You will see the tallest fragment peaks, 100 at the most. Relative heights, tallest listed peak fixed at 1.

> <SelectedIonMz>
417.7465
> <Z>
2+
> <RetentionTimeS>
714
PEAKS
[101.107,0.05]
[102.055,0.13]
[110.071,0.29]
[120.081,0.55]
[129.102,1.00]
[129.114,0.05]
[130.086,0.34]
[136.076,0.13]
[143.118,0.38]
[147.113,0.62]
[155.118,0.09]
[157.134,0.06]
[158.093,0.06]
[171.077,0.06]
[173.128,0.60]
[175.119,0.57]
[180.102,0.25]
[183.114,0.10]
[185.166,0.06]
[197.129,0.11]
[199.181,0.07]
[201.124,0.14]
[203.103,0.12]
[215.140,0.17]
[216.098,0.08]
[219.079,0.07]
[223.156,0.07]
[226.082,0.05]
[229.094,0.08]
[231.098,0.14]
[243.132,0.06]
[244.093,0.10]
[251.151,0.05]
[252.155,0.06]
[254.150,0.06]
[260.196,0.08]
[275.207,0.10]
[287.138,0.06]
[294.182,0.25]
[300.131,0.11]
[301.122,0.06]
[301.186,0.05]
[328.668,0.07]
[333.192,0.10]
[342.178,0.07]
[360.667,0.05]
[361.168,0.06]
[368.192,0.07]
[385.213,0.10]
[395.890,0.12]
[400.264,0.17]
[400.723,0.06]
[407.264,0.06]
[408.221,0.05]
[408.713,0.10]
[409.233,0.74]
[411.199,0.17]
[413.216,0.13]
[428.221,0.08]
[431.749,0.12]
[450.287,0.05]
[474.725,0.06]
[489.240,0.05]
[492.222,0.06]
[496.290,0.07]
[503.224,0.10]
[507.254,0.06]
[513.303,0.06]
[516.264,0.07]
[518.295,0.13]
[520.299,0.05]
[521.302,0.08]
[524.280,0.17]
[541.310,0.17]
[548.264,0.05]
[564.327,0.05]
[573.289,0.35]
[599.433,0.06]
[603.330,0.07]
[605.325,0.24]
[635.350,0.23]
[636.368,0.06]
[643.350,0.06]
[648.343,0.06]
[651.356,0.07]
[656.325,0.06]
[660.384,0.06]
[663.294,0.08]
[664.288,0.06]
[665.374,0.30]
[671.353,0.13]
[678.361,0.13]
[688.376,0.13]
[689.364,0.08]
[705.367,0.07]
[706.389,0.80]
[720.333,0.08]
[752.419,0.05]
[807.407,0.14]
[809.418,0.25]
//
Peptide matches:
1. KANNLFK, firm
PTMs: none
Theoretical neutral mass: 833.4759 Da
Error: +3.0 ppm
Matched intensity: 41%
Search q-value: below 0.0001
Source protein: Deoxyuridine 5'-triphosphate nucleotidohydrolase (Celly_1507, F0R9J9)
Position in protein: 169-175
Observed mass: 833.478 Da
Residues the ladder does not order: none
Interpreted peaks: y1-H2O (129.102), y6 (706.389), parent-NH3^2 (409.233), y1 (147.113), Imm-F (120.081), y1-NH3 (130.086), y2 (294.182), y5 (635.350), b5 (541.310), b5-NH3 (524.280), b4-NH3 (411.199), b6 (688.376), b6-NH3 (671.353), internal-ANNL (413.216), internal-ANN (300.131), b2-NH3 (183.114), y6-NH3 (689.364), b4 (428.221), y4 (521.302), internal-NNL (342.178), y3 (407.264), a6 (660.384), a1 (101.107)

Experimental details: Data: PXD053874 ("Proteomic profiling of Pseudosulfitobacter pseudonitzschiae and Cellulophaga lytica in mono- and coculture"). Species in the dataset: Cellulophaga lytica and Pseudosulfitobacter pseudonitzschiae. Recorded for this sample: material: cells from agar colonies; medium: RMAR agar (1.2% agar). Peptides were generated by digestion with trypsin. These are HCD spectra acquired on Orbitrap Exploris 480.